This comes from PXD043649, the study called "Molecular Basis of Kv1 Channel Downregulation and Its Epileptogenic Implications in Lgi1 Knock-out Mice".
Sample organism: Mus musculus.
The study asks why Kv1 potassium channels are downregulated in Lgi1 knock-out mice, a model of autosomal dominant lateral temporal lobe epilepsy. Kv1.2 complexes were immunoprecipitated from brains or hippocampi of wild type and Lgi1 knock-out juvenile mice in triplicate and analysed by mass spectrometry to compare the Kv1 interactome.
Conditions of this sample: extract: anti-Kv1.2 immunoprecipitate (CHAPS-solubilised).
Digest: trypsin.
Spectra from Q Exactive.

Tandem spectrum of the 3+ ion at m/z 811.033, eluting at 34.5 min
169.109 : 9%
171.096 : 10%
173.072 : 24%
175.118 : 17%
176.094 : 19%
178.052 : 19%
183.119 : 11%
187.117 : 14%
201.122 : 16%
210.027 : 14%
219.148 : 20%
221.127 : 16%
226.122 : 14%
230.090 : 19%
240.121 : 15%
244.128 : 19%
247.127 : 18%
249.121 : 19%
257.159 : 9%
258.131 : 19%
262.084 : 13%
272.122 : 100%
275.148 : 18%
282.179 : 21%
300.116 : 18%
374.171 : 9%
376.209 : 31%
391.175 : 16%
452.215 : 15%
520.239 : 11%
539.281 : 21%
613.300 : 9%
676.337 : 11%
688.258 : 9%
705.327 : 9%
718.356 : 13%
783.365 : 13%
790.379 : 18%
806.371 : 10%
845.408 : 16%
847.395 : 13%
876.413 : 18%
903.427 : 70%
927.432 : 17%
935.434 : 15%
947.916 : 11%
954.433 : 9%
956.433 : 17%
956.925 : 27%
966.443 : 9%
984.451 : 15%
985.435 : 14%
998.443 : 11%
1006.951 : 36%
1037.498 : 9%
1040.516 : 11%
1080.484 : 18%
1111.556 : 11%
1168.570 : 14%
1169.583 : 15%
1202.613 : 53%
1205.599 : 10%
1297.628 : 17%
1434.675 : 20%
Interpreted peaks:
272.122  b3
1006.951  y16++
539.281  y4
1434.675  y11
244.128  a3
790.379  y6
876.413  y14++
1080.484  y17++
927.432  y7
1297.628  y10
956.433  y15++
783.365  y12++
676.337  y5
1111.556  y9
1040.516  y8
520.239  b5
998.443  y16-NH3++
947.916  y15-NH3++
257.159  y2-H2O
Interpretation: GDVFTC(+57.02)SVMHE(+57.02)ALHNHYTQK - 0.65
Measured neutral mass: 2430.077 Da